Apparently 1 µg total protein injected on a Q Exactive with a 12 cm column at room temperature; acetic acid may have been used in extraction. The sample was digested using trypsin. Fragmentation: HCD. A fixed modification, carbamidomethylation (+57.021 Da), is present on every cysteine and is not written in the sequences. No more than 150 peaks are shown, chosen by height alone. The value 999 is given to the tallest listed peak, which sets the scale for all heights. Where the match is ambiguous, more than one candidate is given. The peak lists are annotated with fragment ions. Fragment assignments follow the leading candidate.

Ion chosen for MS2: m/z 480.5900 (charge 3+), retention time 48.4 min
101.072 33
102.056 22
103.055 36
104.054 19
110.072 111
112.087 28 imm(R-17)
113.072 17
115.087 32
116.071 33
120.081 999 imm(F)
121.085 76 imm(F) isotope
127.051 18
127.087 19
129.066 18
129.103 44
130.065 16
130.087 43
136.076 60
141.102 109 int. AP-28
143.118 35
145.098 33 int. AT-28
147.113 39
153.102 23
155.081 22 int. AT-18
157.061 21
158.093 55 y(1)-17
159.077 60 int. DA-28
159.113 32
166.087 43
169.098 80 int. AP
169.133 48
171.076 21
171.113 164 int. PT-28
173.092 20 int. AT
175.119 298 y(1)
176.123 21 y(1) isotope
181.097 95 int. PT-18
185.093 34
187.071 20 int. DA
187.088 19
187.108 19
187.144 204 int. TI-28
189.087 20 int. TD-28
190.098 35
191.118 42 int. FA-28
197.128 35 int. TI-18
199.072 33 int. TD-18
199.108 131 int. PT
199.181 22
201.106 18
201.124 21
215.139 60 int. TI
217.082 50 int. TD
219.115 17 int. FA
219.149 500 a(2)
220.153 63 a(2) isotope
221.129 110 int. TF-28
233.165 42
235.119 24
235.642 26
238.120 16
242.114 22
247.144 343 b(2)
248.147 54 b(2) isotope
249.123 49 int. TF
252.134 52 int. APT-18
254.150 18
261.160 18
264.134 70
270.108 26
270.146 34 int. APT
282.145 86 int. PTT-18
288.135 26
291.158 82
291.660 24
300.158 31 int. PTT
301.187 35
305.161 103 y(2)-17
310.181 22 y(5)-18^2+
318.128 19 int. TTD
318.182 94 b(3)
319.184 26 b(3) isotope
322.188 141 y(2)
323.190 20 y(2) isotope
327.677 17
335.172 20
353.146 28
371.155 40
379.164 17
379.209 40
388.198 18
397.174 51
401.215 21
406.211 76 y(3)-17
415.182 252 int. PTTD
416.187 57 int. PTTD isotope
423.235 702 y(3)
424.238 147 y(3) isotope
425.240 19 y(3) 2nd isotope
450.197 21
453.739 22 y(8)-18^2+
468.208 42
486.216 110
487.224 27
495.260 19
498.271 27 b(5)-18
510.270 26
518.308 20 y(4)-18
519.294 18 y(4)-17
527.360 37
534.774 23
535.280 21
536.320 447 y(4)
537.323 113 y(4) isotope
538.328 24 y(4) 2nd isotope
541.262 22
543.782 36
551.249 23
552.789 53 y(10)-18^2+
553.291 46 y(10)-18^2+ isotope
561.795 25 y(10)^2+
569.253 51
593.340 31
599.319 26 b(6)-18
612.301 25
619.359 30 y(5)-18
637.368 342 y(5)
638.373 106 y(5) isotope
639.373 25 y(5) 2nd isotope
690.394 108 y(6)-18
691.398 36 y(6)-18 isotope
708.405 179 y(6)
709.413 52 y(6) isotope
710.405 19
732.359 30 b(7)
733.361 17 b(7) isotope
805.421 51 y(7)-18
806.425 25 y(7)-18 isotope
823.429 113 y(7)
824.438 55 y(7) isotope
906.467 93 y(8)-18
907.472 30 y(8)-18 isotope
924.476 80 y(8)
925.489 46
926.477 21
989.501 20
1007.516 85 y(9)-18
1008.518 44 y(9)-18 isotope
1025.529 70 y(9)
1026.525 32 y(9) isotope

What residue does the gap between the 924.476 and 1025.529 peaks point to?
The peaks are 101.053 apart, matching threonine (T) with residue mass 101.048.

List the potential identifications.
1. VFAPTTDATITFR | 99%

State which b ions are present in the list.
b2, b3 and b7.

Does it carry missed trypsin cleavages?
No missed cleavages.

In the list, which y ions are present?
y1, y2, y3, y4, y5, y6, y7, y8, y9 and y10.

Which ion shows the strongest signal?
The signal at m/z 120.081 is annotated imm(F): the immonium ion of phenylalanine.